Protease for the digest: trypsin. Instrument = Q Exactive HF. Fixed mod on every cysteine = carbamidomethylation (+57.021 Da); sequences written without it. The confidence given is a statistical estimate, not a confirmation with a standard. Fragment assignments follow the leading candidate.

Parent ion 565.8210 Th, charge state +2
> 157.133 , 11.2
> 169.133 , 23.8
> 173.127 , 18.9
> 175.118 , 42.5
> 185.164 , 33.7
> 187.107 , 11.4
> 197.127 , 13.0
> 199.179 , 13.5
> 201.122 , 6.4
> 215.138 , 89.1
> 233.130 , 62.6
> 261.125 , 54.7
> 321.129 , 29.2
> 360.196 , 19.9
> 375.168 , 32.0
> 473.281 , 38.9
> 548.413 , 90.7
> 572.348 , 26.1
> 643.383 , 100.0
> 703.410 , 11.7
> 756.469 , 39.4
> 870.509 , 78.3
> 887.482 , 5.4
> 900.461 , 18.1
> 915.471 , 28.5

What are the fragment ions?
175.118 = y1 +R; 360.196 = y4 +GAG; 473.281 = y5 +I; 572.348 = y6 +V; 643.383 = y7 +A; 756.469 = y8 +I; 870.509 = y9 +N; 261.125 = b2 +M(ox)L; 375.168 = b3 +N; 197.127 = b2-CH4SO; 233.130 = a2

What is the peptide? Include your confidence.
M(ox)LNIAVIGAGR (99%)

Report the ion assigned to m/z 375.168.
m/z 375.168 = b3; the first 3 residues (MLN), charge 1+.

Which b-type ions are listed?
b2 and b3.

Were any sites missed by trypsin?
None.